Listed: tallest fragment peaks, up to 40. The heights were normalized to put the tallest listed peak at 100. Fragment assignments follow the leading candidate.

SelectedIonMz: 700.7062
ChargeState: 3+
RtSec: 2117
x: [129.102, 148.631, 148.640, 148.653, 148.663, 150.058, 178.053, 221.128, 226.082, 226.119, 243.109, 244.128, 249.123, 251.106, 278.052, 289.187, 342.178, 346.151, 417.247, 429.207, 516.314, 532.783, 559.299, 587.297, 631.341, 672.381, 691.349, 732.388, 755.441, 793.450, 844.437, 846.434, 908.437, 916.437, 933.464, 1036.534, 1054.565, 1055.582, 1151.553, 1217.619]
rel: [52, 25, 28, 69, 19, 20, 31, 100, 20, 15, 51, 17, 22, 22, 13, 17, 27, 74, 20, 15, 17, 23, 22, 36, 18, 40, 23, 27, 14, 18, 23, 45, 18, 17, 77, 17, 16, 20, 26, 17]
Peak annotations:
289.187,y3
417.247,y4
516.314,y5
631.341,y6
732.388,y7
846.434,y8
933.464,y9
1217.619,y12
243.109,b2
342.178,b3
755.441,b7
1054.565,b10
129.102,y1-18
916.437,y9-17
226.082,b2-17
429.207,int NLSN
Leading candidate: NQVKTIAQGNLSNTDVQAAK (confidence 0.99)
Modifications: none; Elemental formula: C87H150N28O32; Precursor mass error: -0.2 ppm; Intensity explained: 38%; Backbone bonds with an ion: 12 of 19; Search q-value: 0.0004; Neutral mass: 2099.097 Da

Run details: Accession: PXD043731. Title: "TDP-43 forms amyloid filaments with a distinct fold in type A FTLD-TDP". The sample is from Homo sapiens. The digest was prepared with chymotrypsin. Instrument and fragmentation method: Orbitrap Eclipse, HCD.